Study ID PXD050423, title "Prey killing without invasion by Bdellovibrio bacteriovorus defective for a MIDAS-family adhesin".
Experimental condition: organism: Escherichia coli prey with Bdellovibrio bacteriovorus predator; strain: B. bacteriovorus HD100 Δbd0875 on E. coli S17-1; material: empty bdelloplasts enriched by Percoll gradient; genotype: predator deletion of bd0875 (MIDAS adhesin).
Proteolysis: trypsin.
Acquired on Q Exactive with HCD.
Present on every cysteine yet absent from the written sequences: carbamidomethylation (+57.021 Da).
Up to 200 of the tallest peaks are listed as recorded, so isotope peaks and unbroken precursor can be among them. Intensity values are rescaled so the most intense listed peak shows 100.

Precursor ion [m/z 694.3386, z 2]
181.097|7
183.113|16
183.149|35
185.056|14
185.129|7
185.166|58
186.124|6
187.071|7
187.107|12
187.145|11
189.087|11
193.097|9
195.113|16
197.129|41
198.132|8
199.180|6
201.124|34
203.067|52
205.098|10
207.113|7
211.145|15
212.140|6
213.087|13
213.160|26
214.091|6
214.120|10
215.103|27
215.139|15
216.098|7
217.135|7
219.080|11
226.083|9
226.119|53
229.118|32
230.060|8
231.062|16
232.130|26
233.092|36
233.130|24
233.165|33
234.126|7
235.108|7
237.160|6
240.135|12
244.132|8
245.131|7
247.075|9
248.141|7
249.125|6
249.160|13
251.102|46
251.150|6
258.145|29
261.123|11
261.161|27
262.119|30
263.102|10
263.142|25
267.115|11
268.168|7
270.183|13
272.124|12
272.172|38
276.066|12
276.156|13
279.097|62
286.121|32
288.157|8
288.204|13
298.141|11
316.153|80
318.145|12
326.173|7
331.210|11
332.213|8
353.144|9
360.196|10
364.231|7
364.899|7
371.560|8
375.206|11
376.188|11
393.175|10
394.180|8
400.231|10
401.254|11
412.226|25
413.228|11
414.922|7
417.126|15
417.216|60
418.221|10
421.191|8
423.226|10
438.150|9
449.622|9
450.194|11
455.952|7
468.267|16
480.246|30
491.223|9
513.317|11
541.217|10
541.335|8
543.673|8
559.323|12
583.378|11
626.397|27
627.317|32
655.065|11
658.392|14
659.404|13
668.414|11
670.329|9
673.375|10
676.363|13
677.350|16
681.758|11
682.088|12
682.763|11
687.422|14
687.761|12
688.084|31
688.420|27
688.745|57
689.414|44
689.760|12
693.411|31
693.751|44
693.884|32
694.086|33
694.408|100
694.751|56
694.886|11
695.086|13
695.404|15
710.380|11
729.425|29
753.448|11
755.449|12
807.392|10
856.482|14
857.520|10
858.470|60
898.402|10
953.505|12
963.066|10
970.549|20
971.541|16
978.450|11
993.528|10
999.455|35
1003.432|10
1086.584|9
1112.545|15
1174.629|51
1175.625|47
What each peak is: 858.470 = y8+ | 203.067 = a2+ | 729.425 = y7+ | 231.062 = b2+ | 417.126 = b4+ | 658.392 = y6+ | 559.323 = y5+ | 331.210 = y3+ | 1086.584 = y10+
Leading candidate: DDADIEAVVEGVR
Probability correct: 90%
Other candidates: -
Theoretical neutral mass: 1386.6627 Da; Precursor error: -0.0 ppm; Bonds covered: 8 of 12; Neutral mass: 1386.663 Da